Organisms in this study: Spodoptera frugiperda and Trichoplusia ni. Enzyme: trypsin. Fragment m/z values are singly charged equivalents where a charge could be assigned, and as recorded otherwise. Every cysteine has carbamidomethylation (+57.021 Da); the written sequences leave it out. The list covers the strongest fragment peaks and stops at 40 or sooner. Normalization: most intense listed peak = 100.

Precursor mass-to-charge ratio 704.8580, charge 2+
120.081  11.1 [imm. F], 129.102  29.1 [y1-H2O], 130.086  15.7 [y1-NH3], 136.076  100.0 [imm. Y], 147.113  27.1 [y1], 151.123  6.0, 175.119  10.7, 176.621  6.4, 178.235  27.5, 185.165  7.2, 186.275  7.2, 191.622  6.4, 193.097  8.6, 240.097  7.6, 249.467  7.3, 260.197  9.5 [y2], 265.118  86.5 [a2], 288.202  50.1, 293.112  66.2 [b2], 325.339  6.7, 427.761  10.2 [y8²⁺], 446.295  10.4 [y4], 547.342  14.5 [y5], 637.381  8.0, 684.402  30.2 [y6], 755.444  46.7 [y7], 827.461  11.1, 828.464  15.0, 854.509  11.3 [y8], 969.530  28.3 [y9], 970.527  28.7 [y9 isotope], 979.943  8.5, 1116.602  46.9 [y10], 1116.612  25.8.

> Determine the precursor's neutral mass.
Result 1407.701 Da; calc: (m/z − 1.00728) × 2.

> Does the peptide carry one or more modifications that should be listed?
The answer is no.

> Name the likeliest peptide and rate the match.
1. YEFDVAHTSVLK 99%

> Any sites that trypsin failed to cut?
The peptide contains none.

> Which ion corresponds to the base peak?
The peak at m/z 136.076 is imm. Y: the immonium ion of tyrosine.

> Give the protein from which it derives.
Phosphoglycerate mutase (LOC113503204, A0A7E5WJC3, Trichoplusia ni), residues 51 to 62.